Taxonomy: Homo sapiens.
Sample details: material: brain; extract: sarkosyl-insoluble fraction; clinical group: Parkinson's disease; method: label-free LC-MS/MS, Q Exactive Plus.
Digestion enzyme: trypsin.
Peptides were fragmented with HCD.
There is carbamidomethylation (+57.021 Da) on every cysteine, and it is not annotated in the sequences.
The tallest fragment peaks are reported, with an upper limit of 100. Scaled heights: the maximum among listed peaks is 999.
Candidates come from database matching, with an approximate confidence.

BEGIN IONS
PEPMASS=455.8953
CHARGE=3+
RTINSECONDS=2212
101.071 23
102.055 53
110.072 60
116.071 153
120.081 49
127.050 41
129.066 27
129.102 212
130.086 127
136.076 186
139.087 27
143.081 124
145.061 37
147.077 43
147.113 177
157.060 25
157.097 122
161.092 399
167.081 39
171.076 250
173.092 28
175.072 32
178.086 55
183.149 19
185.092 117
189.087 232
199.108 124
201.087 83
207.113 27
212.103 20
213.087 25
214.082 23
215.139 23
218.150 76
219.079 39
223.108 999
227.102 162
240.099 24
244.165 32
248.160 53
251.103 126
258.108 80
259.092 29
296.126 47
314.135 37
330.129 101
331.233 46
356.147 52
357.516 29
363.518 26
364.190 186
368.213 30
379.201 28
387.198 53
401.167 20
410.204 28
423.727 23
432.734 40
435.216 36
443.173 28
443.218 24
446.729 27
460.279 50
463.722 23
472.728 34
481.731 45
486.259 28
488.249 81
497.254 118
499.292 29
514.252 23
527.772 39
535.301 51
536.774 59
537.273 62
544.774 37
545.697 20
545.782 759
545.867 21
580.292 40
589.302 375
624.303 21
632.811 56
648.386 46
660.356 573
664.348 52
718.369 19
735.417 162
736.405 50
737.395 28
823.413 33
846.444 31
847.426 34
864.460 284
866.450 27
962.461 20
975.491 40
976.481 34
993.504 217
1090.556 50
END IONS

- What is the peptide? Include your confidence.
  TSSPEESIRMTK [0.99]

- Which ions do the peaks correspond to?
  imm E (102.06), y2-NH3^2 (116.07), y1-H2O (129.10), y1-NH3 (130.09), internal SS-CO (147.08), y1 (147.11), internal SS-H2O (157.06), internal SP-CO (157.10), a2 (161.09), internal SP-H2O (167.08), b2-H2O (171.08), internal SS (175.07), internal SP (185.09), b2 (189.09), internal PE-CO (199.11), internal PE (227.10), y2 (248.16), b3-H2O (258.11), internal EE (259.09), internal SPE-H2O (296.13), internal SPE (314.14), internal PEE (356.15), y9^3 (364.19), y6^2 (368.21), y3 (379.20), internal SSPE (401.17), y7-H2O^2 (423.73), y7^2 (432.73), y8-H2O^2 (488.25), y8^2 (497.25), y4 (535.30), y9-H2O^2 (536.77), y9-NH3^2 (537.27), y9^2 (545.78), y10-H2O^2 (580.29), y10^2 (589.30), y11-NH3^2 (624.30), y11^2 (632.81), y5 (648.39), y6 (735.42), y7-H2O (846.44), y7-NH3 (847.43), y7 (864.46), y8-H2O (975.49), y8-NH3 (976.48), y8 (993.50), y9 (1090.56)